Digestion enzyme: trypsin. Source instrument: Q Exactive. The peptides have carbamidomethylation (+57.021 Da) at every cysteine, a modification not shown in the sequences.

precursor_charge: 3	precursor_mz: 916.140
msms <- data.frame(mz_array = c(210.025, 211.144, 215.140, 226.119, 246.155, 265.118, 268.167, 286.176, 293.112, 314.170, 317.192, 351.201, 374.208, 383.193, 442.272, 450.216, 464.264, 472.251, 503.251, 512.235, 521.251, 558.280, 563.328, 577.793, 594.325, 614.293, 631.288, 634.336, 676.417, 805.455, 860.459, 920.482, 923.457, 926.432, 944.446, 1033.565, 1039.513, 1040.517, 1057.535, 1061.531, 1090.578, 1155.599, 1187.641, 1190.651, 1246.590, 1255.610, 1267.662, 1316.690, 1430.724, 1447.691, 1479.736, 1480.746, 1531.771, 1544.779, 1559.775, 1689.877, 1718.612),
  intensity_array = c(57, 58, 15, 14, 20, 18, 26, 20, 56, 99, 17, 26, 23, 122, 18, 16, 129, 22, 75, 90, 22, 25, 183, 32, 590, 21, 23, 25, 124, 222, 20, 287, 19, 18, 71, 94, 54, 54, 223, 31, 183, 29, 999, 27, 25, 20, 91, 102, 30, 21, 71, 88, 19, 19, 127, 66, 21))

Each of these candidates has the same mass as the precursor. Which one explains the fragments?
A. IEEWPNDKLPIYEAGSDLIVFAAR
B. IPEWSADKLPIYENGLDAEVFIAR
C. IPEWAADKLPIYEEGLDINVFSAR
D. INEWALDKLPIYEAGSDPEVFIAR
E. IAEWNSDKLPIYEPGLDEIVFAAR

E (IAEWNSDKLPIYEPGLDEIVFAAR).

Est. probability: 99%
Ions assigned: {"211.144": "internal LP", "246.155": "y2+", "265.118": "internal YE-CO", "268.167": "internal PGL", "286.176": "a3+", "293.112": "internal YE", "314.170": "b3+", "317.192": "y3+", "374.208": "internal PIY", "383.193": "internal PGLD", "464.264": "y4+", "503.251": "internal PIYE", "512.235": "internal PGLDE", "563.328": "y5+", "577.793": "b10++", "594.325": "y11++", "614.293": "b5+", "634.336": "b11++", "676.417": "y6+", "805.455": "y7+", "920.482": "y8+", "926.432": "b8-H2O+", "944.446": "b8+", "1033.565": "y9+", "1039.513": "b9-H2O+", "1040.517": "b9-NH3+", "1057.535": "b9+", "1090.578": "y10+", "1187.641": "y11+", "1267.662": "b11+", "1316.690": "y12+", "1430.724": "b12+", "1479.736": "y13+", "1480.746": "y13+ isotope", "1531.771": "a13+", "1559.775": "b13+", "1689.877": "y15+"}